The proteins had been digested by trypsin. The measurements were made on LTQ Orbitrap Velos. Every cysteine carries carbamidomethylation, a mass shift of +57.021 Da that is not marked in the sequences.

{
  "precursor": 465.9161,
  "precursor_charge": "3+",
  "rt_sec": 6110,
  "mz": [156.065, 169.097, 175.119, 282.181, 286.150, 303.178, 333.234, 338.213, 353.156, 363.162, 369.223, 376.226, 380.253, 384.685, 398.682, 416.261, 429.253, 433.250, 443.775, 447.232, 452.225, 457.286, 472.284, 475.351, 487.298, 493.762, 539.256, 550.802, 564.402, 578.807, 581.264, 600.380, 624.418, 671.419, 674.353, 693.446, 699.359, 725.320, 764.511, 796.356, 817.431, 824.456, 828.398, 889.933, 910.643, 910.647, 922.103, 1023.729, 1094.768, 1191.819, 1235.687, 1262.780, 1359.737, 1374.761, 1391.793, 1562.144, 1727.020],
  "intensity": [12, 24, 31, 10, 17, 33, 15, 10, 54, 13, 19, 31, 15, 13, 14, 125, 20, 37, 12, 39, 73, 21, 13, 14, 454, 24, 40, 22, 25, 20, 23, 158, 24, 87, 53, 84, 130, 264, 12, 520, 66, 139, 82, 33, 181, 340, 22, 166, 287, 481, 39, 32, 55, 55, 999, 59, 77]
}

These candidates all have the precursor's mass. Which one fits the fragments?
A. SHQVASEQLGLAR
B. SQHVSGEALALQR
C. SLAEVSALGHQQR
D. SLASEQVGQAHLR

Best fit: B

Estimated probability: 0.99
Peak identities: 175.12 is y1, 303.18 is y2, 416.26 is y3, 487.30 is y4, 600.38 is y5, 671.42 is y6, 353.16 is b3, 452.23 is b4, 539.26 is b5, 725.32 is b7, 363.16 is b7^2+, 796.36 is b8, 398.68 is b8^2+, 286.15 is y2-NH3